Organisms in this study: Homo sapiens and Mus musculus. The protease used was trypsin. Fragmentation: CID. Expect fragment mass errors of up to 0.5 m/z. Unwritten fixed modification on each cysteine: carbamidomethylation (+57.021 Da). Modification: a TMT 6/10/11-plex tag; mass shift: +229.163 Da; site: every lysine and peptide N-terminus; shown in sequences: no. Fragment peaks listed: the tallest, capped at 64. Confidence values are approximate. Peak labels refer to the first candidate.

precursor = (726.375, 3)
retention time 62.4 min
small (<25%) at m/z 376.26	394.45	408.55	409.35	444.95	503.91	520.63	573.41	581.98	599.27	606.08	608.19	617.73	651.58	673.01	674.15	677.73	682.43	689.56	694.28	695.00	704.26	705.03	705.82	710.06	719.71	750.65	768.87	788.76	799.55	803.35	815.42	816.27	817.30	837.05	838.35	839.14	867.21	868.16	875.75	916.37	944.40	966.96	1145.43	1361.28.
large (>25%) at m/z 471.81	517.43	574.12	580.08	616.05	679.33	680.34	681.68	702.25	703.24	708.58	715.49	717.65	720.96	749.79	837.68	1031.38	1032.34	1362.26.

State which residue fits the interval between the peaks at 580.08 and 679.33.
gap=99.25; residue=valine (V); residue mass=99.07

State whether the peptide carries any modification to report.
Nope.

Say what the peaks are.
y(4) 444.95 | y(5) 574.12 | y(6) 702.25 | y(7) 815.42 | y(8) 944.40 | y(9) 1031.38 | y(13)++ 749.79 | y(14)++ 799.55 | b(3) 580.08 | b(4) 679.33 | b(5) 816.27 | b(7)++ 517.43 | b(9)-H2O++ 608.19 | b(5)++ or y(7)++ 408.55 | b(10)++ or y(12)++ 681.68 | b(4) M+1 680.34 | y(9) M+1 1032.34

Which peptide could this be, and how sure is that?
VNHVHGCLSELQEQAAR
Certainty: very strong

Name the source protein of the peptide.
Spectrin beta chain (Sptbn4, Q8VIE5, Mus musculus), residues 620 to 636.